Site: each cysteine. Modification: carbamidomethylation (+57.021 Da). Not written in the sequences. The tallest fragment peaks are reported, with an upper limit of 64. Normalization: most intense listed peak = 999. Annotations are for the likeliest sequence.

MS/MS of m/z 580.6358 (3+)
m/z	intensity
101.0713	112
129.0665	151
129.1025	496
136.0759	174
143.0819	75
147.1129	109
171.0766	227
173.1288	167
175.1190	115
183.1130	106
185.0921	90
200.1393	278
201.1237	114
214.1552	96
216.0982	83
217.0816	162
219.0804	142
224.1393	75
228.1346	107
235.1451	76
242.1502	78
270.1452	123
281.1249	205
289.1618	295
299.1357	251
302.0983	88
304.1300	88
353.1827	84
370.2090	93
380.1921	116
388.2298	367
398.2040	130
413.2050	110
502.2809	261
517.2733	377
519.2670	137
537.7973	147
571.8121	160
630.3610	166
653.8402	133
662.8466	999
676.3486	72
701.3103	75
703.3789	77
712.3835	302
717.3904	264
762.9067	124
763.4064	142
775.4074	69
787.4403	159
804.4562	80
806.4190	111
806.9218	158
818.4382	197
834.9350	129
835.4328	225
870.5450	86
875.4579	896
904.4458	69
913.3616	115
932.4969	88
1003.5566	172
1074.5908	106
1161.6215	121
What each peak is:
  101.07 a2
  129.07 b2
  136.08 imm Y
  173.13 TV-CO internal
  175.12 y1
  183.11 TV-H2O internal
  200.14 AK internal
  201.12 TV internal
  216.10 b3
  289.16 y3
  299.14 b4-H2O
  388.23 y4
  398.20 b5-H2O
  502.28 y10++
  517.27 y5
  537.80 y11++
  630.36 y6
  653.84 y13-H2O++
  662.85 y13++
  703.38 y14-H2O++
  712.38 y14++
  717.39 y7
  762.91 y15++
  763.41 y15++ M+1
  806.42 y16++
  806.92 y16++ M+1
  818.44 y8
  834.94 y17++
  835.43 y17++ M+1
  875.46 y9
  904.45 b10-H2O
  1003.56 y10
  1074.59 y11
  1161.62 y12
Best hit: AGSTVYSAKGTSLEVGGR 99%
Error: +0.3 ppm; Share of listed intensity explained: 67%; Backbone bonds with an ion: 16 of 17; Residues the ladder does not order: none

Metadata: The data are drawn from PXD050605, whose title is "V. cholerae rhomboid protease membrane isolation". Biological source: Vibrio cholerae O1 biovar El Tor str. N16961. Recorded for this sample: strain: N16961; material: membrane fraction; fraction: gel band 10. The digesting enzyme was trypsin. Mass spectrometer used: Orbitrap Fusion Lumos.